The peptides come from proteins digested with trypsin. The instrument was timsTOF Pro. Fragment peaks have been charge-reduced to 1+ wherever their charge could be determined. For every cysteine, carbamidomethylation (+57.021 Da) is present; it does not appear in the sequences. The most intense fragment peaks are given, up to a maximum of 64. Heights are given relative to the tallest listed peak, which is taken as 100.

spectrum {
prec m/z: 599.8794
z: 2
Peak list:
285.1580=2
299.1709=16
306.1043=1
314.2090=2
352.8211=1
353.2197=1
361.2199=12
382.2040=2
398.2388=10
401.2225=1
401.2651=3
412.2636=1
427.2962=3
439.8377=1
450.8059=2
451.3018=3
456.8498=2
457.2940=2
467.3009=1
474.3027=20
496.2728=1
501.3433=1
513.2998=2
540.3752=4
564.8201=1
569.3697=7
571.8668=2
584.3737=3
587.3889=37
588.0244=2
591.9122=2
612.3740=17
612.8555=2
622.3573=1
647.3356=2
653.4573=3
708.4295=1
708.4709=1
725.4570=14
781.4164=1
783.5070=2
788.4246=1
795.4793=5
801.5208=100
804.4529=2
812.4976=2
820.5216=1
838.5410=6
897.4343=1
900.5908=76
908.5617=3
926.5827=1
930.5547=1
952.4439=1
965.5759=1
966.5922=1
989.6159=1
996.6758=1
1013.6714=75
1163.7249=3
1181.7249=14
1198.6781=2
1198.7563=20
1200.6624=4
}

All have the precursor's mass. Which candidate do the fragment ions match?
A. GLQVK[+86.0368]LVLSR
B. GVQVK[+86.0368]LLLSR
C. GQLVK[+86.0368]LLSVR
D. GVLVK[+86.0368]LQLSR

GQLVK[+86.0368]LLSVR (C).

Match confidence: highly likely
Assigned peaks: 361.2199 = y3; 474.3027 = y4; 587.3889 = y5; 801.5208 = y6; 401.2651 = y6++; 900.5908 = y7; 1013.6714 = y8; 299.1709 = b3; 398.2388 = b4; 612.3740 = b5; 725.4570 = b6; 838.5410 = b7; 569.3697 = y5-H2O; 783.5070 = y6-H2O; 708.4295 = b6-NH3; 820.5216 = b7-H2O; 584.3737 = a5; 1198.7563 = p; 314.2090 = int(VK[+86.0368]); 540.3752 = int(LVK[+86.0368]L)